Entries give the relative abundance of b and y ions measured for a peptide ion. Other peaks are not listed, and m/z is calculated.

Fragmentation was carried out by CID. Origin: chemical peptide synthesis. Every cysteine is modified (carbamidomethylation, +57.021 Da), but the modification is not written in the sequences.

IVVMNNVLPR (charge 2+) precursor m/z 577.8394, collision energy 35
(175.119, 121) <y1>
(213.160, 265) <b2>
(272.172, 1000) <y2>
(312.228, 175) <b3>
(385.256, 633) <y3>
(422.229, 27) <y7^2+>
(443.269, 93) <b4>
(471.763, 571) <y8^2+>
(484.324, 431) <y4>
(521.297, 117) <y9^2+>
(557.312, 72) <b5>
(598.367, 124) <y5>
(671.354, 101) <b6>
(712.410, 316) <y6>
(770.423, 264) <b7>
(843.451, 419) <y7>
(883.507, 615) <b8>
(942.519, 757) <y8>
(980.560, 50) <b9>
(1041.587, 35) <y9>

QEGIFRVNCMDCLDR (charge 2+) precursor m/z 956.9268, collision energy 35
(290.146, 6) <y2>
(315.130, 16) <b3>
(403.230, 38) <y3>
(428.214, 30) <b4>
(472.751, 23) <b8^2+>
(485.183, 5) <y7^2+>
(542.204, 36) <y8^2+>
(563.261, 786) <y4>
(575.282, 13) <b5>
(618.287, 51) <b10^2+>
(669.789, 57) <y10^2+>
(675.800, 2) <b11^2+>
(678.288, 54) <y5>
(731.383, 86) <b6>
(743.323, 52) <y11^2+>
(755.815, 92) <b12^2+>
(809.328, 150) <y6>
(812.357, 21) <b13^2+>
(828.376, 1000) <y13^2+>
(830.452, 43) <b7>
(869.871, 113) <b14^2+>
(969.359, 52) <y7>
(1083.402, 99) <y8>
(1104.526, 13) <b9>
(1182.470, 105) <y9>
(1235.566, 23) <b10>
(1338.571, 16) <y10>
(1350.593, 682) <b11>
(1485.640, 9) <y11>
(1598.724, 10) <y12>
(1623.708, 6) <b13>
(1738.735, 270) <b14>

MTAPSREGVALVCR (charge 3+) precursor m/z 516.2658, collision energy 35
(175.119, 29) <y1>
(233.095, 89) <b2>
(274.155, 33) <y4^2+>
(304.133, 36) <b3>
(309.673, 65) <y5^2+>
(322.663, 7) <b6^2+>
(335.150, 47) <y2>
(359.207, 22) <y6^2+>
(387.184, 49) <b7^2+>
(401.185, 62) <b4>
(415.695, 44) <b8^2+>
(434.218, 246) <y3>
(452.239, 65) <y8^2+>
(465.229, 142) <b9^2+>
(488.217, 119) <b5>
(500.748, 271) <b10^2+>
(530.290, 15) <y9^2+>
(547.302, 138) <y4>
(557.290, 150) <b11^2+>
(573.806, 36) <y10^2+>
(606.824, 38) <b12^2+>
(618.339, 127) <y5>
(622.332, 800) <y11^2+>
(644.318, 31) <b6>
(657.851, 1000) <y12^2+>
(708.375, 447) <y13^2+>
(717.408, 50) <y6>
(773.361, 13) <b7>
(774.429, 15) <y7>
(830.383, 15) <b8>
(903.472, 11) <y8>
(929.451, 43) <b9>
(1000.488, 13) <b10>
(1113.572, 1) <b11>